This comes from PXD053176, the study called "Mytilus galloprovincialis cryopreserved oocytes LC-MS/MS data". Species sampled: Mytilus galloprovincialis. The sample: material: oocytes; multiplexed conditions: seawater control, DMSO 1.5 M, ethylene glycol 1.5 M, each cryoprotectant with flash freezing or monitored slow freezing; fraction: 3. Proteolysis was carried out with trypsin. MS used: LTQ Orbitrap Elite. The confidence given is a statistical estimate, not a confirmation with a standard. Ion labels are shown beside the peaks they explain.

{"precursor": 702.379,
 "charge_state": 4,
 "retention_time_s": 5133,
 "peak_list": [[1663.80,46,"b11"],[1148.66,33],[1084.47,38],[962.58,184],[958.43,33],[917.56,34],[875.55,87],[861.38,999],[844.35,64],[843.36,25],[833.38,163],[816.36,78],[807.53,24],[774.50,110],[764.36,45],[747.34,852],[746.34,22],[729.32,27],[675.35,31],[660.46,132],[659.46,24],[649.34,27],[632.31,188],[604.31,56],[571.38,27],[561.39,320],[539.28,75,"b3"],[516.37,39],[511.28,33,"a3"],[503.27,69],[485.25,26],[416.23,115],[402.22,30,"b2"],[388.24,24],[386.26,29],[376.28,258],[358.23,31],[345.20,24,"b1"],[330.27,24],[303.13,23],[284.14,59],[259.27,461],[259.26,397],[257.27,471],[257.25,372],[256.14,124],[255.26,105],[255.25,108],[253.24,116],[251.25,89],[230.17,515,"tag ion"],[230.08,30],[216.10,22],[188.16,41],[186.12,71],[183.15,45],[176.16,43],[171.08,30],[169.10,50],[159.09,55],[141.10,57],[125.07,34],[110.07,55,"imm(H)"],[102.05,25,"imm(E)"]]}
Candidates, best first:
1. [TMT6plex]-DGHHNK[TMT6plex]GDQSEIK[TMT6plex]PLTEDV (low, 60%)
Observed mass: 2805.487 Da